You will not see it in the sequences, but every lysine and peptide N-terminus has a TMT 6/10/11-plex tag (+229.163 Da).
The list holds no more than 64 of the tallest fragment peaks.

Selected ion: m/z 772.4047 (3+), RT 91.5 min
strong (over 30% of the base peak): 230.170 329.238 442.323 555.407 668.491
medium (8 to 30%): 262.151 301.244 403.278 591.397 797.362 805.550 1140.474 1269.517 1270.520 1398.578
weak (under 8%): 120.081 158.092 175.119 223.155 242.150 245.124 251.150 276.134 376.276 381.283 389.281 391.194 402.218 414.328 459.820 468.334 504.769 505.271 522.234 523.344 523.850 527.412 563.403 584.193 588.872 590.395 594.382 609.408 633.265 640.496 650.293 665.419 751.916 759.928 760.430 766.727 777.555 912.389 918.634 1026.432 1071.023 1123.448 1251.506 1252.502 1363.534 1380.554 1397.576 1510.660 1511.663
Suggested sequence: VLLIHLQENNDFQMESR (99%)
Modified residues: only the fixed ones | Molecular formula: C98[13C]4H164N27[15N]O31S | Theoretical neutral mass: 2314.1943 Da | Mass error: -0.9 ppm | Matched intensity: 90% | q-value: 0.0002 | Precursor neutral mass: 2314.192 Da | Residues the ladder does not order: none
Peaks accounted for: 120.081 -> F immonium | 158.092 -> y1-NH3 | 175.119 -> y1 | 223.155 -> int IH-CO | 230.170 -> tag ion | 242.150 -> int LQ | 245.124 -> y2-NH3 | 251.150 -> int IH | 262.151 -> y2 | 276.134 -> int FQ | 301.244 -> a1 | 329.238 -> b1 | 391.194 -> y3 | 403.278 -> b5++ | 414.328 -> a2 | 442.323 -> b2 | 459.820 -> b6++ | 522.234 -> y4 | 523.850 -> b7++ | 527.412 -> a3 | 555.407 -> b3 | 633.265 -> y5-NH3 | 640.496 -> a4 | 650.293 -> y5 | 668.491 -> b4 | 759.928 -> b11++ | 760.430 -> b11++ isotope | 766.727 -> p-NH3+++ | 777.555 -> a5 | 797.362 -> y6 | 805.550 -> b5 | 912.389 -> y7 | 918.634 -> b6 | 1026.432 -> y8 | 1123.448 -> y9-NH3 | 1140.474 -> y9 | 1251.506 -> y10-H2O | 1252.502 -> y10-H2O isotope | 1269.517 -> y10 | 1270.520 -> y10 isotope | 1380.554 -> y11-NH3 | 1397.576 -> y11 | 1398.578 -> y11 isotope | 1510.660 -> y12 | 1511.663 -> y12 isotope

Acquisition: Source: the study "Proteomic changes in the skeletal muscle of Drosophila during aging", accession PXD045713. The analysed material came from Drosophila melanogaster. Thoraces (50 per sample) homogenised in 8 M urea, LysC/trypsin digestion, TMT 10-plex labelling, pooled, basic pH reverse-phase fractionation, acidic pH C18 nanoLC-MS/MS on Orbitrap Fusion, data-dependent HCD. Conditions of this sample: run type: fraction series; strain: w1118; material: thorax (skeletal muscle), male; mixed conditions: age 1 week and 8 weeks; fraction: 9. The peptides result from digestion with trypsin. Spectra were recorded on Orbitrap Fusion using HCD fragmentation.